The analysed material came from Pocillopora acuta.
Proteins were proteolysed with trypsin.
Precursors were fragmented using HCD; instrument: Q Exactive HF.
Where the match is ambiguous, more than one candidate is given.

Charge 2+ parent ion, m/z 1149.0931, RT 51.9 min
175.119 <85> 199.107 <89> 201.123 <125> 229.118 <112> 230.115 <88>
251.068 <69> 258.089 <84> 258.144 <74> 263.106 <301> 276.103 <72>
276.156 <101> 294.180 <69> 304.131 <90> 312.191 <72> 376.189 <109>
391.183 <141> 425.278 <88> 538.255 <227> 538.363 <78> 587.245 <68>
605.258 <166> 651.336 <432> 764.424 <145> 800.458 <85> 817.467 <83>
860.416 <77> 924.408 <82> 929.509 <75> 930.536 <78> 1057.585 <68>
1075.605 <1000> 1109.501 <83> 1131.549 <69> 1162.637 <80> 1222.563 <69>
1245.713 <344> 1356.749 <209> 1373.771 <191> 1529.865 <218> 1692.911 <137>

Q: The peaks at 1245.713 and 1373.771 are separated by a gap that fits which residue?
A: Gap 128.058: glutamine (Q), residue mass 128.059.

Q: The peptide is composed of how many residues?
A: 20 residues long.

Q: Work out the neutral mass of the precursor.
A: First m/z − 1.00728, then × 2: 2296.172 Da.

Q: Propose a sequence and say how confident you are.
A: DLTQM(+15.99)YGVQGIPTLILFDEK [confident]

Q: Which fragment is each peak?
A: 199.107 is internal PT, 201.123 is a2, 229.118 is b2, 230.115 is internal TQ, 258.144 is y2-H2O, 276.103 is internal QM(+15.99), 276.156 is y2, 294.180 is internal IPT-H2O, 312.191 is internal IPT, 376.189 is internal LFD, 391.183 is y3, 425.278 is internal IPTL, 538.255 is y4, 538.363 is internal PTLIL, 587.245 is b5-H2O, 605.258 is b5, 651.336 is y5, 764.424 is y6, 860.416 is b8-CH4SO, 924.408 is b8, 1057.585 is y9-H2O, 1075.605 is y9, 1109.501 is b10, 1222.563 is b11, 1245.713 is y11, 1356.749 is y12-NH3, 1373.771 is y12, 1529.865 is y14, 1692.911 is y15